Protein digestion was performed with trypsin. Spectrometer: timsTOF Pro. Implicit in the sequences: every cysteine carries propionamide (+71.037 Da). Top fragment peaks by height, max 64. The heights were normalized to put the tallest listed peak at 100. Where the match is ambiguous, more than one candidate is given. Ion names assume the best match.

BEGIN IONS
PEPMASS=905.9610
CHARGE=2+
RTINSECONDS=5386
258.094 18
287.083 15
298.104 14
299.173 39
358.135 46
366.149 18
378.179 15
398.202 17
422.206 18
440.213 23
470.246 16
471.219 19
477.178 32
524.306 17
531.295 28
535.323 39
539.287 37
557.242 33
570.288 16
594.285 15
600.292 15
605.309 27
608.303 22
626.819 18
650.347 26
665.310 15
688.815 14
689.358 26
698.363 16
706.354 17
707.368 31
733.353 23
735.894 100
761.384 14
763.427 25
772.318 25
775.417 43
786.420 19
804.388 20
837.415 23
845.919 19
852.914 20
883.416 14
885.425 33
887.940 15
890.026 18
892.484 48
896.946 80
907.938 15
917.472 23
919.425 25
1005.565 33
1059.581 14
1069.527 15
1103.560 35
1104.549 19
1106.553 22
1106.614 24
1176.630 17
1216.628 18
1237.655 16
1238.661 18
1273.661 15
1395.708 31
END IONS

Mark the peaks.
  535.32 y4+
  557.24 b5-NH3+
  650.35 y5+
  689.36 y12-H2O++
  698.36 y12++
  763.43 y6+
  892.48 y7+
  896.95 p-H2O++
  919.43 b8+
  1005.57 y8+
  1106.61 y9+
  1237.66 y10+
  1238.66 y10+ isotope
  1395.71 y12+

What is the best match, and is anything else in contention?
QCIGTMTIEIDFLQK
Est. probability: 99%
Likely co-fragmented peptide: VQAMYIWIDGTGEGLR, charge 2, m/z 904.96; its peaks: b3+ 299.17, b6+ 706.35, y8+ 804.39, y9+ 917.47, y11+ 1216.63